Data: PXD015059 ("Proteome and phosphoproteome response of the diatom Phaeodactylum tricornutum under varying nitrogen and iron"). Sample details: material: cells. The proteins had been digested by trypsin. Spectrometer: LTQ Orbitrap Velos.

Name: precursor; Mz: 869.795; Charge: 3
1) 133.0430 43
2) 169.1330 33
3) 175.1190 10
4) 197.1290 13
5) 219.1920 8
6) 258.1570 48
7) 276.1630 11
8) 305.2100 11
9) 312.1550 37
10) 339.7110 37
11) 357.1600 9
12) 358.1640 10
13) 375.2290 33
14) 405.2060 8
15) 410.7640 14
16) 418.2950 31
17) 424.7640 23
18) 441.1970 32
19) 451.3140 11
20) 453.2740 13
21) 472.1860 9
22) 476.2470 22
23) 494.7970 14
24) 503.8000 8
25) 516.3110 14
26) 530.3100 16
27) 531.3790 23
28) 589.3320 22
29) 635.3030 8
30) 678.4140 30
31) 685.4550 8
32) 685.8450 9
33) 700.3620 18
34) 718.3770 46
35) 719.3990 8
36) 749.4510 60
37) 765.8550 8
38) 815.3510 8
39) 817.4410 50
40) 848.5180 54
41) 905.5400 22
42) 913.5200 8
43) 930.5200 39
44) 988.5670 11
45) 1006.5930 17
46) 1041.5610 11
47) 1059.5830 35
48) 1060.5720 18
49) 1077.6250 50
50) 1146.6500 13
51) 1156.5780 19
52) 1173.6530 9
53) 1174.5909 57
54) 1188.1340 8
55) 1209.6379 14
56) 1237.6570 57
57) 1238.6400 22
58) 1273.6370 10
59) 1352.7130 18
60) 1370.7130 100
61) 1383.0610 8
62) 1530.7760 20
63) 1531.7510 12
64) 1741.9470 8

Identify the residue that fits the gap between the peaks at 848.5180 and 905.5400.
The interval measures 57.0220 and matches glycine (G), residue mass 57.0215.

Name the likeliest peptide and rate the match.
[+304.2054]-LLM[+15.9949]AVGTAC[+57.0215]PVDELVEIAETR
Confidence: 99%
Next best: none found

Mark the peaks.
immonium C(cam) at 133.0430 | int PV-CO at 169.1330 | y1 at 175.1190 | int PV at 197.1290 | y2-H2O at 258.1570 | y2 at 276.1630 | whole tag at 305.2100 | int PVD at 312.1550 | int C[+57.0215]PV at 357.1600 | y3 at 405.2060 | b1 at 418.2950 | int PVDE at 441.1970 | int C[+57.0215]PVD at 472.1860 | y4 at 476.2470 | b2 at 531.3790 | y5 at 589.3320 | b3 at 678.4140 | b4-CH4SO at 685.4550 | y6-H2O at 700.3620 | y6 at 718.3770 | b4 at 749.4510 | y7 at 817.4410 | b5 at 848.5180 | b6 at 905.5400 | y8 at 930.5200 | b7-H2O at 988.5670 | b7 at 1006.5930 | y9-H2O at 1041.5610 | b8 at 1077.6250 | y10-H2O at 1156.5780 | b9-CH4SO at 1173.6530 | y10 at 1174.5909 | b9 at 1237.6570 | y12-H2O at 1352.7130 | y12 at 1370.7130

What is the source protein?
Clathrin heavy chain (CHC, B7G4Y3), residues 819 to 839.

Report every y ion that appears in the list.
y1, y2, y3, y4, y5, y6, y7, y8, y10 and y12.

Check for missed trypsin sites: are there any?
No missed sites.